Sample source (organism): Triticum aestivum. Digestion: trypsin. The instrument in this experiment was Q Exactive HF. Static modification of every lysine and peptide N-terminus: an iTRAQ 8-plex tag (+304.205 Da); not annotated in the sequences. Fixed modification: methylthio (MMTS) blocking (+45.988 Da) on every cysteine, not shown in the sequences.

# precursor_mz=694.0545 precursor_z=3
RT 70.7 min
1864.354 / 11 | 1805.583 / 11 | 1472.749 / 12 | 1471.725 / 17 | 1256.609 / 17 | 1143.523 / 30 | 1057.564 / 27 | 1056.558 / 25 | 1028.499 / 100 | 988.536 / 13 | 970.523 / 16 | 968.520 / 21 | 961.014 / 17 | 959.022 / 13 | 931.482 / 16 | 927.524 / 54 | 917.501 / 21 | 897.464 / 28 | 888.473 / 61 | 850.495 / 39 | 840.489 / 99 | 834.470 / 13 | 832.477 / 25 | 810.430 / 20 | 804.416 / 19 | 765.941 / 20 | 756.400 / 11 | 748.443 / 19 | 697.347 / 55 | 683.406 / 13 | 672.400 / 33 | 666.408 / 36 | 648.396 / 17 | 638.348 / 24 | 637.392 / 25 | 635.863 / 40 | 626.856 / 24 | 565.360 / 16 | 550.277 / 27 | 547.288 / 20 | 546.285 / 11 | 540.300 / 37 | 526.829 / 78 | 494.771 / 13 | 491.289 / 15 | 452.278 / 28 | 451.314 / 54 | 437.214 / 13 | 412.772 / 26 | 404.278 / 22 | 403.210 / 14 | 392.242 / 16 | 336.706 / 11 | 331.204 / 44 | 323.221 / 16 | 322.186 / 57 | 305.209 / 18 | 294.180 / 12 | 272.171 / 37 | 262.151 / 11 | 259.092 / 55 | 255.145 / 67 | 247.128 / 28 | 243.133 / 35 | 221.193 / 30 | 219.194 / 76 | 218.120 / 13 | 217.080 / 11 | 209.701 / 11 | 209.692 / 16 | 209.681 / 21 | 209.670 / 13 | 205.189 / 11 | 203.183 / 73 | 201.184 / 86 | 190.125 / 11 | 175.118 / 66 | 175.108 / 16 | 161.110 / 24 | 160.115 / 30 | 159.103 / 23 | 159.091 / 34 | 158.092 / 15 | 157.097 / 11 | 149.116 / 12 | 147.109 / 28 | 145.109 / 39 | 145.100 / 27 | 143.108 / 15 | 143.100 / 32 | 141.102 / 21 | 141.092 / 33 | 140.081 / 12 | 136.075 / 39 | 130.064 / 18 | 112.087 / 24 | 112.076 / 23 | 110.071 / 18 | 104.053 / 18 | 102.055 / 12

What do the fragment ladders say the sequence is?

Precursor (3+) at m/z 694.0545: neutral mass 2079.142 Da.

y ladder, starting at 19.018 for water plus a proton, read from the C-terminus:
y1 175.118: +156.100 = R
y2 272.171: +97.053 = P
y3 403.210: +131.039 = M
y4 550.277: +147.067 = F
y5 697.347: +147.070 = F
y6 810.430: +113.083 = L/I
y7 897.464: +87.034 = S
y8 1028.499: +131.035 = M
y9 1143.523: +115.024 = D
y10 1256.609: +113.086 = L/I
Last y -> MH+ (whole peptide): 823.54 = a gap that fits K(+304.21) + S, after taking off the terminal +304.21 (order open)

These steps get as far as {823.54}LDMSLFFMPR, leaving the gaps open. L = Leu or Ile.

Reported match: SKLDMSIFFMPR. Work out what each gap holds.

823.54 = [iTRAQ8plex]-SK[iTRAQ8plex] (calculated 823.538)
Peptide mass: 2079.147 Da (calculated).

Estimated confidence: almost certain
Assignments: imm M at 104.053, imm R-NH3 at 112.087, y1-NH3 at 158.092, y1 at 175.118, y2-NH3 at 255.145, y2 at 272.171, tag ion at 305.209, b1 at 392.242, y3 at 403.210, b2++ at 412.772, b4++ at 526.829, y4 at 550.277, b6-H2O++ at 626.856, b6++ at 635.863, b7-H2O++ at 683.406, y5 at 697.347, b8++ at 765.941, y6 at 810.430, y7 at 897.464, y8 at 1028.499, y9 at 1143.523, y10 at 1256.609